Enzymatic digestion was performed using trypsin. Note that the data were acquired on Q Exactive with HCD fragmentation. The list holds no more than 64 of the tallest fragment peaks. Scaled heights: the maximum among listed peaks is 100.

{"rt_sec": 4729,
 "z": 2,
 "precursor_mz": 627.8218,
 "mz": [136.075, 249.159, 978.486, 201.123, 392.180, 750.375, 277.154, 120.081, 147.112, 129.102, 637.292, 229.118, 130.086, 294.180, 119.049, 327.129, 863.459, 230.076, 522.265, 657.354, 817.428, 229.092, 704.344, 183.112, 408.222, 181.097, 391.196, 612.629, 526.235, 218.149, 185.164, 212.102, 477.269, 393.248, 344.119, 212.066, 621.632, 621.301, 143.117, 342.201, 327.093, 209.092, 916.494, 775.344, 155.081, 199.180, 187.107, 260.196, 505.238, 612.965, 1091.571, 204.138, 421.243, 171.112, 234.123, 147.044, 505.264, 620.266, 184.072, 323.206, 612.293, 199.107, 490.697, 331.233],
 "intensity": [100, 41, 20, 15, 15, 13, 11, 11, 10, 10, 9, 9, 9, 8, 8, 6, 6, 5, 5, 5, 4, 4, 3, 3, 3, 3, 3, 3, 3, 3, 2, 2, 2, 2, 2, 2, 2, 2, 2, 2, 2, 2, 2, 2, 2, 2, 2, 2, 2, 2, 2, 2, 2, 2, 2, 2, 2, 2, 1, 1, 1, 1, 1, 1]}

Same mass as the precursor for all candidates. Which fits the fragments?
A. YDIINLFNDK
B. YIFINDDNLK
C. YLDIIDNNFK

YLDIIDNNFK, listed as C. Matched ions (b and y): 6 for A, 5 for B and 12 for C.

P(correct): 0.99
Assigned peaks:
- 120.08: imm(F)
- 129.10: y1-H2O
- 130.09: y1-NH3
- 136.08: imm(Y)
- 147.11: y1
- 201.12: internal-LD-CO
- 229.09: internal-NN
- 229.12: internal-LD
- 230.08: internal-DN
- 249.16: a2
- 277.15: b2
- 294.18: y2
- 342.20: internal-LDI
- 344.12: internal-DNN
- 391.20: y3-NH3
- 392.18: b3
- 408.22: y3
- 477.27: a4
- 505.24: y4-NH3
- 505.26: b4
- 522.27: y4
- 620.27: y5-NH3
- 637.29: y5
- 750.38: y6
- 863.46: y7
- 978.49: y8
- 1091.57: y9